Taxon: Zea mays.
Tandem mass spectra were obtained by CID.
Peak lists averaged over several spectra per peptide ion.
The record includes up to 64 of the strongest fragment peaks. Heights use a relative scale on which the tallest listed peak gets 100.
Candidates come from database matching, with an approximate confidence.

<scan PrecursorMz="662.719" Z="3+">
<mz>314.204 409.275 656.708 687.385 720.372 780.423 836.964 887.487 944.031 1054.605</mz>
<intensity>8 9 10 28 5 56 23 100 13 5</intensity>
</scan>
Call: VITLWYRPPELLLGSTK
Reliability: 90%
Next best: none
Modifications: none; Molecular formula: C95H152N22O24; Calculated monoisotopic mass: 1985.1350 Da; Bonds covered: 6 of 16
Labelled peaks: b3 314.204, b4-H2O 409.275, precursor-H2O+++ 656.708, y12++ 687.385, y13++ 780.423, y14++ 836.964, y15++ 887.487, y16++ 944.031, y10 1054.605